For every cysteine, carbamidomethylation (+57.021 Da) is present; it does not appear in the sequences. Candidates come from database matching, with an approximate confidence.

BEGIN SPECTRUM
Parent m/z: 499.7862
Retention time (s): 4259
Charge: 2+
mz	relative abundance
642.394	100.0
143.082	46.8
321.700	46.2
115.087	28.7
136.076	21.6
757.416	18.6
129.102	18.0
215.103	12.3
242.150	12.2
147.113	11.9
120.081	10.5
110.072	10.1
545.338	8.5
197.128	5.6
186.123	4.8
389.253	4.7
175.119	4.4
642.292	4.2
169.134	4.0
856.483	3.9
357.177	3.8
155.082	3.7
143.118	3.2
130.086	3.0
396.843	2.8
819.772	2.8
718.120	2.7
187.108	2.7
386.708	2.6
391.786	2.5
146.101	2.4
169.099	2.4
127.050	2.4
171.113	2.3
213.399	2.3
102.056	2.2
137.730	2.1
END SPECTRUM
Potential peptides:
1. AAVDPGVLTR	99%
Precursor error: +2.2 ppm
Backbone bonds with an ion: 6 of 9
Protein match: Beta-1,3-N-acetylglucosaminyltransferase lunatic fringe (Lfng, O09010)
Residues: 59-68
Precursor neutral mass: 997.558 Da
Marked peaks:
175.119  y1 +R
389.253  y3 +LT
545.338  y5 +GV
642.394  y6 +P
321.700  y6 2+
757.416  y7 +D
856.483  y8 +V
143.082  b2 +AA
242.150  b3 +V
357.177  b4 +D
115.087  a2
143.118  internal AV-CO
155.082  internal PG
171.113  internal AV
187.108  internal VD-CO
215.103  internal VD

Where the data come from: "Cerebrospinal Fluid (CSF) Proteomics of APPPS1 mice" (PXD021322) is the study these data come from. The sample analysed here came from Mus musculus. The protein sample was treated with trypsin for digestion. For these measurements the instrument was Q Exactive and fragmentation was done by HCD.